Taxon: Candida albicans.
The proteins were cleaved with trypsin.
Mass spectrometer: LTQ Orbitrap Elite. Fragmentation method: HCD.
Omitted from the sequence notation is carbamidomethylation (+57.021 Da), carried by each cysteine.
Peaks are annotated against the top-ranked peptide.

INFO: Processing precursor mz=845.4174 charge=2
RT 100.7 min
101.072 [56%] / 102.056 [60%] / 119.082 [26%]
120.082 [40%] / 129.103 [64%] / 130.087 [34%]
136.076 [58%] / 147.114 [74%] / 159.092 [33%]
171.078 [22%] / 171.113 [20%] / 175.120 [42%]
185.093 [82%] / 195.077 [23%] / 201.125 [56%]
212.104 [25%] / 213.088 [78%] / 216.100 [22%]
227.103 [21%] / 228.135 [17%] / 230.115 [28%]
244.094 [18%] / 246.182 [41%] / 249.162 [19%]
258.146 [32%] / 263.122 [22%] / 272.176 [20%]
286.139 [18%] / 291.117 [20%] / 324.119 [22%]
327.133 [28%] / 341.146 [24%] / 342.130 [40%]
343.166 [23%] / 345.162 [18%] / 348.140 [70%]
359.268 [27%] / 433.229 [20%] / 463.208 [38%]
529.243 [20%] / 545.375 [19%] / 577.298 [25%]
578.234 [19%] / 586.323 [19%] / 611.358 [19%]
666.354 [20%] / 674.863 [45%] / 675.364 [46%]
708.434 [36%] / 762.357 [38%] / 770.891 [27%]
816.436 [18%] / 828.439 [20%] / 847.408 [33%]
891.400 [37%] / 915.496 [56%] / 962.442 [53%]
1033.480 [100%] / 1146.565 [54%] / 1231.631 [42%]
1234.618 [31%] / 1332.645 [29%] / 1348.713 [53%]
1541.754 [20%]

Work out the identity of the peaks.
147.11: y1+, 246.18: y2+, 359.27: y3+, 545.38: y5+, 708.43: y6+, 1348.71: y12+, 674.86: y12++, 213.09: b2+, 342.13: b3+, 129.10: y1-H2O+, 130.09: y1-NH3+, 666.35: y12-NH3++, 195.08: b2-H2O+, 324.12: b3-H2O+, 185.09: a2+, 327.13: PND internal, 341.15: EPN internal, 102.06: imm E, 136.08: imm Y, 675.36: y12++ iso1

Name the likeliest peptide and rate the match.
1. DPEPNDNSIYSVIVK | 90%

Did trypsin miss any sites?
No missed sites.